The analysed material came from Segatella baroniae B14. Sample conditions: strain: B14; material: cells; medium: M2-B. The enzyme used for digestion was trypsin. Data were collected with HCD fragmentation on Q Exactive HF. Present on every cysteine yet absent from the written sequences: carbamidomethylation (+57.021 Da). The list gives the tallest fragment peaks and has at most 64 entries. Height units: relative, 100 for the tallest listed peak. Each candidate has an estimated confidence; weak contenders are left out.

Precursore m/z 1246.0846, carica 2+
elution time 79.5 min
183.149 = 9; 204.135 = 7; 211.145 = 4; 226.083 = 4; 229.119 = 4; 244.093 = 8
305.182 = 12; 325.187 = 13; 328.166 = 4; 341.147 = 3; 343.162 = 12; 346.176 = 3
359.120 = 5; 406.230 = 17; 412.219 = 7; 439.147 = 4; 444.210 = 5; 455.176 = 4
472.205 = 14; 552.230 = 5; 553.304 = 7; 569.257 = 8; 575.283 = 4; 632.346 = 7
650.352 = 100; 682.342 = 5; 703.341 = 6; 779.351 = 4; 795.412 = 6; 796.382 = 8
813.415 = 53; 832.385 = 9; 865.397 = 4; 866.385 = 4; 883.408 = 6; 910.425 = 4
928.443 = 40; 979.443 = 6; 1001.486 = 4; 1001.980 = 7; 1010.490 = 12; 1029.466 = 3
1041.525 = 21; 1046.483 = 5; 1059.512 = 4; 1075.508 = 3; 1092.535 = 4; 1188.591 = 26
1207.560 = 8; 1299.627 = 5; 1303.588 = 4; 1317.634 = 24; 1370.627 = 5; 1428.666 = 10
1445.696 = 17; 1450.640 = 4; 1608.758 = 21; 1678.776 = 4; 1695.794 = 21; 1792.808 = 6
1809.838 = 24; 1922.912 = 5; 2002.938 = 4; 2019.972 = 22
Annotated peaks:
204.135,y2+
305.182,y3+
406.230,y4+
553.304,y5+
650.352,y6+
813.415,y7+
928.443,y8+
1041.525,y9+
1188.591,y10+
1317.634,y11+
1445.696,y12+
1608.758,y13+
1695.794,y14+
1809.838,y15+
1922.912,y16+
2019.972,y17+
1010.490,y17++
229.119,b2+
343.162,b3+
472.205,b4+
569.257,b5+
682.342,b6+
796.382,b7+
883.408,b8+
1046.483,b9+
1303.588,b11+
1450.640,b12+
1678.776,b14+
632.346,y6-H2O+
795.412,y7-H2O+
910.425,y8-H2O+
1299.627,y11-H2O+
1428.666,y12-NH3+
1792.808,y15-NH3+
2002.938,y17-NH3+
1001.486,y17-H2O++
1001.980,y17-NH3++
455.176,b4-NH3+
552.230,b5-NH3+
779.351,b7-NH3+
866.385,b8-NH3+
444.210,a4+
183.149,int. PI-CO
211.145,int. PI
226.083,int. NE-H2O
244.093,int. NE
325.187,int. PIN
328.166,int. PFT-H2O
341.147,int. NEP
346.176,int. PFT
359.120,int. DNE
412.219,int. PINS
575.283,int. PINSY
703.341,int. PINSYQ
Match: IDNEPINSYQEFIDYPFTTGK, probability 99%
PTMs: none | Molecular formula: C114H163N25O38 | Precursor mass error: -1.8 ppm | Explained intensity: 93% | Bonds covered: 18 of 20 | Taxon: Segatella baroniae | Neutral mass: 2490.155 Da | Residues whose order the peaks leave open: I1-D2, G20-K21